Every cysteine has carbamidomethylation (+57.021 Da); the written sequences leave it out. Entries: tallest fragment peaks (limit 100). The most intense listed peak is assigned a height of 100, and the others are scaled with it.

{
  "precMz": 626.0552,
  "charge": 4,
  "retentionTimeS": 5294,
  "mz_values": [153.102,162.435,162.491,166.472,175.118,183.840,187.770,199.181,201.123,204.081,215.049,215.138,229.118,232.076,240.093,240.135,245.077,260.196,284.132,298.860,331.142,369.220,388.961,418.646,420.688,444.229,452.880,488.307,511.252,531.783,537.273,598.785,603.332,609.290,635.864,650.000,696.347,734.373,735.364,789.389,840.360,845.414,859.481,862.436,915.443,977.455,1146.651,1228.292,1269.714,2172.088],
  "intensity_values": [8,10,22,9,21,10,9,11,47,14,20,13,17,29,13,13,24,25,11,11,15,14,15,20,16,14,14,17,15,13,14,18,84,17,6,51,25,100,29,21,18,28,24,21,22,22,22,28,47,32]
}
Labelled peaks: [(260.196, "y2"), (488.307, "y4"), (603.332, "y5"), (734.373, "y6"), (862.436, "y7"), (977.455, "y8"), (232.076, "b2"), (331.142, "b3"), (444.229, "b4"), (840.360, "b8"), (420.688, "b8++"), (598.785, "b11++"), (845.414, "y7-NH3"), (204.081, "a2")]
Plausible peptides:
1. ACVIHGSDLKDLSQDQMDEVLK (confidence 99%)
Formula: C104H173N29O38S2
Precursor error: -0.8 ppm
Explained intensity: 38%
Backbone bonds with an ion: 11 of 21
Order taken from the database: A1-C2, H5-D8, L9-D11, L12-Q14, E19-V20, L21-K22

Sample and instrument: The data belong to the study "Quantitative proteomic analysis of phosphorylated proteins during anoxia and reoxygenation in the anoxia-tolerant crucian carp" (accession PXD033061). This one is from Carassius carassius. Recorded for this sample: material: brain; extract: phosphopeptides (TiO2 enrichment). The protease here was trypsin. Tandem mass spectra were obtained on Q Exactive.